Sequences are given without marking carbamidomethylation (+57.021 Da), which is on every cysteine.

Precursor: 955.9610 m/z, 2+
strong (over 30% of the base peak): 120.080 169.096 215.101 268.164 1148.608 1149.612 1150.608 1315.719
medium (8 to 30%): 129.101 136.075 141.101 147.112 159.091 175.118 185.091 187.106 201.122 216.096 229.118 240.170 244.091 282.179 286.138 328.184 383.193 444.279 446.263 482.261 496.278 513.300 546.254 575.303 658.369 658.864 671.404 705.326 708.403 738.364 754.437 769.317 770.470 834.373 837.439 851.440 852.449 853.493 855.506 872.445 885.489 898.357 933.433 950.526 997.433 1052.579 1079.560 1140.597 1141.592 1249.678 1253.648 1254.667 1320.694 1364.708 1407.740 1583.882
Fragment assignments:
- 175.118: y1
- 708.403: y5
- 837.439: y6
- 950.526: y7
- 1079.560: y8
- 1150.608: y9
- 1249.678: y10
- 1320.694: y11
- 1407.740: y12
- 244.091: b3
- 216.096: a3
- 136.075: imm Y
Putative peptide: GADMESAVAELEELYKR 99%
Formula: C81H131N21O30S
Calculated mass: 1909.9091 Da
Backbone bonds with an ion: 10 of 16

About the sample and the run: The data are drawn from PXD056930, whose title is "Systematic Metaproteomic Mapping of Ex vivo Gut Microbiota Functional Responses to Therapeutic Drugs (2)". Protein cleavage by trypsin. Data were collected with HCD fragmentation on Orbitrap Exploris 480.